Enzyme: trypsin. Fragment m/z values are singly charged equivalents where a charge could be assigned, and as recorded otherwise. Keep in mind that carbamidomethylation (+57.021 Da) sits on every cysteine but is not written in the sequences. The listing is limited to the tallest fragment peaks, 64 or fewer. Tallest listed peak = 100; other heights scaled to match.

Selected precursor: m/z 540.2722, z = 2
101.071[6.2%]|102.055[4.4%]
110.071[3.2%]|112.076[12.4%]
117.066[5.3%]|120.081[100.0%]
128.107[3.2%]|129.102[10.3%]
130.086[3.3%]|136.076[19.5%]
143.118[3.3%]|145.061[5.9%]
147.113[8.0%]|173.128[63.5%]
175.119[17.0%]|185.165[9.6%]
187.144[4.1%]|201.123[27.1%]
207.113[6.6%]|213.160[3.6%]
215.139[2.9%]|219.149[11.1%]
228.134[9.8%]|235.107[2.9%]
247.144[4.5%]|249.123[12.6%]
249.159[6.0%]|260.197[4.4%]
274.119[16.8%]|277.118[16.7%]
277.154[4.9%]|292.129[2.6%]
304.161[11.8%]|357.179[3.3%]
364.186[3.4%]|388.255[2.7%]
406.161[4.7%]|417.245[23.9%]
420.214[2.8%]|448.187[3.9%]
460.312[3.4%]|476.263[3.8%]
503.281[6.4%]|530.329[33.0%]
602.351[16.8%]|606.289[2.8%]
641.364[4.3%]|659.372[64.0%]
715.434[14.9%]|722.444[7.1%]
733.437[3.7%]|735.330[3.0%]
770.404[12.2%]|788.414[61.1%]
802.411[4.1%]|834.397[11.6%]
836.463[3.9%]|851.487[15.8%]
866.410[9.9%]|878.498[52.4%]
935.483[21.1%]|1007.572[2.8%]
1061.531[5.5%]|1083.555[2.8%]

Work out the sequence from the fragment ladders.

Converting the precursor at m/z 540.2722 (2+) to neutral mass gives 1078.530 Da.

The y series is read from the C-terminus and starts from water plus a proton (19.018):
y1 175.119: +156.101 = R
y2 304.161: +129.042 = E
y3 417.245: +113.084 = L/I
y4 530.329: +113.084 = L/I
y5 659.372: +129.043 = E
y6 788.414: +129.042 = E
y7 935.483: +147.069 = F
End of the y ladder to MH+: 144.05 = perhaps G + S (order unknown)

Series: b; read from: N-terminus; start: a proton (1.007):
b2 145.061: +144.054 = perhaps G + S (order unknown)
b3 292.129: +147.068 = F

Reading, N- to C-terminus: [gap 144.054]FEELLER (unresolved stretches are given as masses). Any L could be I.

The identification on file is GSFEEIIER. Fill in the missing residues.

GS weighs 144.053, for the gap of 144.054.
The peptide's calculated mass is 1078.529 Da.

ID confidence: 0.99
Peaks accounted for:
mz,ion
102.055,imm E
117.066,a2
120.081,imm F
145.061,b2
175.119,y1
207.113,internal-SF-CO
235.107,internal-SF
249.123,internal-FE-CO
274.119,b3-H2O
277.118,internal-FE
292.129,b3
304.161,y2
406.161,internal-FEE
417.245,y3
530.329,y4
641.364,y5-H2O
659.372,y5
770.404,y6-H2O
788.414,y6
935.483,y7